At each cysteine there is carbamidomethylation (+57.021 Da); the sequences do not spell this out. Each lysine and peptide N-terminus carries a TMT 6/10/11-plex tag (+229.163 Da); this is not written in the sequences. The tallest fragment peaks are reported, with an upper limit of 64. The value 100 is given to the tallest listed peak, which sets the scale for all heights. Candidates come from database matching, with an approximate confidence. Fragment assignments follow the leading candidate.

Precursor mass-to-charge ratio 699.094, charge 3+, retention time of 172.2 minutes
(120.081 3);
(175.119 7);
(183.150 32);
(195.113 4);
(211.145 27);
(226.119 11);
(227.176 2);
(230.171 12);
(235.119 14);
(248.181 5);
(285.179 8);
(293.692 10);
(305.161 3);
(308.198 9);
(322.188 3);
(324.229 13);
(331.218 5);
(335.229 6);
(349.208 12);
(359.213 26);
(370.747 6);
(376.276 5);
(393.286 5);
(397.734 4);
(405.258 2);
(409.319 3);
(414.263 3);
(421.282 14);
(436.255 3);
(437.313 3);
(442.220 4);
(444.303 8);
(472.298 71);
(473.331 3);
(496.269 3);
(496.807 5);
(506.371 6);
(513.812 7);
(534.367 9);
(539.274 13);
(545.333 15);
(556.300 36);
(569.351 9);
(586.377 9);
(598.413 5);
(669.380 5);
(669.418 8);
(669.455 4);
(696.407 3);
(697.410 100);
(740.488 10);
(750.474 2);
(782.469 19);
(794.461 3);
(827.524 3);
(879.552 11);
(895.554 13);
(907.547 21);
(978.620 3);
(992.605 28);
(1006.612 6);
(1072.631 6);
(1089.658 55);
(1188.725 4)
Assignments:
120.081,immonium F
175.119,y1
183.150,internal LP-CO
195.113,internal PP
211.145,internal LP
226.119,internal PQ
227.176,internal LL
230.171,cleaved tag
235.119,internal PH
305.161,y2-NH3
308.198,internal PPL
322.188,y2
324.229,internal PLL
331.218,a1
359.213,b1
421.282,internal PPLL
436.255,internal LPQP
437.313,internal PLLL
442.220,y3-NH3
444.303,a2
472.298,b2
496.807,y8++
534.367,internal PPLLL
539.274,y4-NH3
545.333,y9++
556.300,y4
569.351,b3
669.380,y5
669.418,a4
697.410,b4
782.469,y6
794.461,b5
879.552,a6
895.554,y7
907.547,b6
978.620,a7
992.605,y8
1006.612,b7
1072.631,y9-NH3
1089.658,y9
1188.725,y10
Peptide candidates: {"ELPQPLVPPLLLPHFR": "confident, 99%"}
Share of listed intensity explained: 84%
Protein: Rho GTPase-activating protein 9 (ARHGAP9, Q9BRR9)
Organism: Homo sapiens
Order taken from the database: P13-H14

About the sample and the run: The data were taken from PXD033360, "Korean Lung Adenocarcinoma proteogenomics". In terms of species, the sample is from Homo sapiens. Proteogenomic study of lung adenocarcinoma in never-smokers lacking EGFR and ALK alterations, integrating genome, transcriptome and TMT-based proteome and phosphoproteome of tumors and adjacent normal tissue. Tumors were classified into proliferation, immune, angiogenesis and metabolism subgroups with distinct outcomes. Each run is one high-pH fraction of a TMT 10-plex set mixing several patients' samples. Experimental condition: material: lung tissue; clinical group: never-smoker lung adenocarcinoma without EGFR or ALK alteration; extract: tryptic peptides, high-pH reversed-phase fraction, global proteome; fraction: 24. Proteins were subjected to digestion with trypsin. Instrument: Q Exactive (fragmentation by HCD).